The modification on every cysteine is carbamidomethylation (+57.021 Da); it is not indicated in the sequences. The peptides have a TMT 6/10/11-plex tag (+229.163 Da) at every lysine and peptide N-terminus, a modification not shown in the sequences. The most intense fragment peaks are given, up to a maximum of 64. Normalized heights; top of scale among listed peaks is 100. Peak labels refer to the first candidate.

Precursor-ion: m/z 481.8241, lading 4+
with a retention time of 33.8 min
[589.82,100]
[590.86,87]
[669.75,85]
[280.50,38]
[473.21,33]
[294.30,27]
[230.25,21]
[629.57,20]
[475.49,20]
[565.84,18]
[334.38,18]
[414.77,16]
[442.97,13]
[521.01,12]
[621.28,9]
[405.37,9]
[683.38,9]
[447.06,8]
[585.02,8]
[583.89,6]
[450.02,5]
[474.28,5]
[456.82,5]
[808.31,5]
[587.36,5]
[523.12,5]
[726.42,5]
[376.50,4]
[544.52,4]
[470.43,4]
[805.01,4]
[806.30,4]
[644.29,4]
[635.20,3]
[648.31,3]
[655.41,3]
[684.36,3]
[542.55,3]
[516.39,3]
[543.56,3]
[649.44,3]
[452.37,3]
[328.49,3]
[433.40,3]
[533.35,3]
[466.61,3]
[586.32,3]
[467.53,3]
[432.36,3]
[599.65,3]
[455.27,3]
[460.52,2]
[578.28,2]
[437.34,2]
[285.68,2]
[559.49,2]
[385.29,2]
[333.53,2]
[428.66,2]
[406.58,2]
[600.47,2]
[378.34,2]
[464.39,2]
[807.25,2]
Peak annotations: y2+ (473.21) | y3+ (586.32) | y4+ (683.38) | y5++ (521.01) | b1+ (587.36) | b1++ (294.30) | b4++ (442.97) | b5+++ (414.77) | b6+++ or y8+++ (447.06) | b5++ or y7++ (621.28) | y8++ or b6++ (669.75) | y2+ isotope (474.28)
Candidates, best first:
1. KPAEKPLPK, 99%
Modified residues: only the fixed ones; Molecular formula: C79[13C]16H162N16[15N]4O20; Error: -1.0 ppm; Explained intensity: 32%; Source protein: Hepatoma-derived growth factor-related protein 2 (HDGFL2, Q7Z4V5); Protein positions: 278-286; Taxon: Homo sapiens; Residues the ladder does not order: P2-E4, P8-K9

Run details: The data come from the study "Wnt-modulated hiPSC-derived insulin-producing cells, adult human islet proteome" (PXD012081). The analysed material came from Homo sapiens. Experimental condition: run type: fraction series; material: hiPSC-derived pancreatic endocrine cells and adult pancreatic islets (mixed in TMT pool); extract: basic pH reversed-phase peptide fraction. Digested with trypsin. Note that the data were acquired on Orbitrap Fusion with CID fragmentation. MS2 resolution: low (0.5 m/z tolerance).